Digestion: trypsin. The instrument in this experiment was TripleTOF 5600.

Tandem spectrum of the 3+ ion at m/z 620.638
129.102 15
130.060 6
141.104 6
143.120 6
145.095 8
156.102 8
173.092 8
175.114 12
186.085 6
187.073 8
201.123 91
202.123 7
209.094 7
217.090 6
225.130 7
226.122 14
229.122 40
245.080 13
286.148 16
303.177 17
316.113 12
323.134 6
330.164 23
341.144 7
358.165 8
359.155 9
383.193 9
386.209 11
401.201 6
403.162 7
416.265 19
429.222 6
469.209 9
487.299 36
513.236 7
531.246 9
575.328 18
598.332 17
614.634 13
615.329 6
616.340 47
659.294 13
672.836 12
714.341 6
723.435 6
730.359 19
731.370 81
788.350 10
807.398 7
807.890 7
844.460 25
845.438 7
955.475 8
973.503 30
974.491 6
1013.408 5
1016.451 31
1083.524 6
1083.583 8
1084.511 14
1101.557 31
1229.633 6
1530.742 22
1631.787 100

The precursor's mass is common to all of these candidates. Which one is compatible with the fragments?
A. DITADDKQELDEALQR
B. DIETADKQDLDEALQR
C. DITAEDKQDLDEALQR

(A)
b and y ion matches: 18 for A, 10 for B and 13 for C.

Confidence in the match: 99%
Ions assigned:
mz,ion
1631.787,y(14)
201.123,a(2)
731.370,y(6)
616.340,y(5)
229.122,b(2)
487.299,y(4)
1016.451,b(9)
1101.557,y(9)
973.503,y(8)
844.460,y(7)
330.164,b(3)
1530.742,y(13)
416.265,y(3)
730.359,y(12)++
598.332,y(5)-H2O
303.177,y(2)
286.148,y(2)-NH3
1084.511,y(9)-NH3
614.634,precursor-H2O+++
672.836,y(11)++
316.113,int. DEA
383.193,b(4)-H2O
359.155,int. DDK
173.092,int. TA
187.073,int. AD
955.475,y(8)-H2O
807.398,y(14)-H2O++
807.890,y(14)-NH3++
714.341,y(6)-NH3
401.201,b(4)
615.329,y(10)++
1083.524,y(9)-H2O
1229.633,y(10)